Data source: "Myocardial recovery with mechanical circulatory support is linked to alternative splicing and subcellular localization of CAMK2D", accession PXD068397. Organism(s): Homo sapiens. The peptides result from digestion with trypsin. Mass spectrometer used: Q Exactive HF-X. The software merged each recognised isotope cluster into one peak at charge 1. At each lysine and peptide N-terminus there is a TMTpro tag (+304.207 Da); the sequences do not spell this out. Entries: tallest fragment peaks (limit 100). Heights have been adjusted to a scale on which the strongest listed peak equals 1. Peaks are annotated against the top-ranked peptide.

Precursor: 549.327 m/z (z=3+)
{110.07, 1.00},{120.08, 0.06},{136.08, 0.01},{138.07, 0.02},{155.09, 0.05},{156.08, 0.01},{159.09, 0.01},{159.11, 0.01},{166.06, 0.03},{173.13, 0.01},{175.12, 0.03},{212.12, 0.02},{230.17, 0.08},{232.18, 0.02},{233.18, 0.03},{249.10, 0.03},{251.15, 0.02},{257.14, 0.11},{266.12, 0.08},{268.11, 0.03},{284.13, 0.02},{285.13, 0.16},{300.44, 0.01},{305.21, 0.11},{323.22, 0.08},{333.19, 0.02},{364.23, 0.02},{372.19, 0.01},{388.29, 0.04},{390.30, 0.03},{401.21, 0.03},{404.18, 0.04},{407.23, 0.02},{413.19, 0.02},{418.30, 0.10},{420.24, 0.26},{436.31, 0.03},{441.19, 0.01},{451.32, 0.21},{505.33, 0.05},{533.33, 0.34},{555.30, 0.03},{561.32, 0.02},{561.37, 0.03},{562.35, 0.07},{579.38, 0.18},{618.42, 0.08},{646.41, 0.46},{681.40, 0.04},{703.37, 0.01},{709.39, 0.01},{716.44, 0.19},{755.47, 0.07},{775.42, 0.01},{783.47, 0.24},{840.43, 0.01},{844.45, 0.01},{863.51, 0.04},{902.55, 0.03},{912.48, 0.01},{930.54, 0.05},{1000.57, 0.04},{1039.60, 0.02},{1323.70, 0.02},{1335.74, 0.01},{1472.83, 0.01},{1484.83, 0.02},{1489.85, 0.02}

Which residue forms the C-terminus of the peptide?
It is lysine (K).

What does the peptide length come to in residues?
8 amino acid residues.

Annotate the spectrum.
451.32 is y1 +K | 579.38 is y2 +Q | 716.44 is y3 +H | 863.51 is y4 +F | 1000.57 is y5 +H | 420.24 is b1 +D | 533.33 is b2 +L | 646.41 is b3 +I | 783.47 is b4 +H | 930.54 is b5 +F | 561.37 is y2-H2O | 562.35 is y2-NH3 | 505.33 is a2 | 618.42 is a3 | 755.47 is a4 | 902.55 is a5 | 251.15 is internal IH | 257.14 is internal HF-CO | 266.12 is internal HQ | 285.13 is internal HF | 364.23 is internal LIH | 413.19 is internal FHQ | 110.07 is H immonium | 120.08 is F immonium | 305.21 is tag ion

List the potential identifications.
DLIHFHQK
Estimated probability: 0.99

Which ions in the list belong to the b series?
b1, b2, b3, b4 and b5.